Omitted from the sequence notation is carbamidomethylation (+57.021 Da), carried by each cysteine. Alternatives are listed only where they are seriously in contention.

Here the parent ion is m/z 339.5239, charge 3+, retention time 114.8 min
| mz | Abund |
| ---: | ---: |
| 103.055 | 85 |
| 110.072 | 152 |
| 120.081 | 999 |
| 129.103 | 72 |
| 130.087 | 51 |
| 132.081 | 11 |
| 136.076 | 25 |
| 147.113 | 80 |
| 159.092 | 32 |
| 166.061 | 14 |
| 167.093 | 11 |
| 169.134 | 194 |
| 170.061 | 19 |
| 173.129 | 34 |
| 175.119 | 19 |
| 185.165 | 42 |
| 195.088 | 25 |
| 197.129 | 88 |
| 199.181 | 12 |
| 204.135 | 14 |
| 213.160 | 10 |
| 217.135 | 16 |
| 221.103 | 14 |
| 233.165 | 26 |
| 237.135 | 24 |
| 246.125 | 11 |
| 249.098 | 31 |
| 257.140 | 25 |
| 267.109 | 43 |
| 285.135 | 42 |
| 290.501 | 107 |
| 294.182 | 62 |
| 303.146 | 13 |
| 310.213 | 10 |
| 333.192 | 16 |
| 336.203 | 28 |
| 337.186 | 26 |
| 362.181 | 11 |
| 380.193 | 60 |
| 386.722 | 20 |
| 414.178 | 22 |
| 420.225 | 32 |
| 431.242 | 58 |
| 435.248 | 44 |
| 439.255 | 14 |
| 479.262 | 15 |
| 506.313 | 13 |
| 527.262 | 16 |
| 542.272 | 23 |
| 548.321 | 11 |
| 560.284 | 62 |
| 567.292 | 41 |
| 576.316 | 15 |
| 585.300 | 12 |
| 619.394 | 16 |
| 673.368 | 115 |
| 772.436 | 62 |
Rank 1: FPVIQ(+0.98)HFK
Estimated confidence: 99%
Molecular formula: C51H73N11O11; Monoisotopic mass: 1015.5491 Da; Matched intensity: 81%; Taxon: Homo sapiens; Stretches of unproven order: none
Peak identities:
m/z 120.081: imm. F
m/z 169.134: int(PV-CO)
m/z 110.072: imm. H
m/z 673.368: y5
m/z 290.501: y7^3+
m/z 197.129: int(PV)
m/z 147.113: y1
m/z 129.103: y1-H2O
m/z 294.182: y2
m/z 560.284: y4
m/z 772.436: y6
m/z 380.193: int(IQ(+0.98)H)
m/z 431.242: y3
m/z 130.087: y1-NH3
m/z 435.248: y7^2+
m/z 267.109: int(Q(+0.98)H)
m/z 185.165: int(VI-CO)
m/z 285.135: int(HF)
m/z 337.186: y5^2+
m/z 257.140: int(HF-CO)
m/z 542.272: y4-H2O
m/z 414.178: int(Q(+0.98)HF)
m/z 386.722: y6^2+
m/z 527.262: int(IQ(+0.98)HF)
m/z 217.135: a2
m/z 479.262: int(VIQ(+0.98)H)
m/z 576.316: int(PVIQ(+0.98)H)
m/z 439.255: int(PVIQ(+0.98))
m/z 310.213: int(PVI)
m/z 213.160: int(VI)

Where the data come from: The sample was taken from Homo sapiens. Sample details: material: cells; extract: HLA class I bound peptides (immunoprecipitation); fraction: SCX fraction 3. Fragmentation: HCD.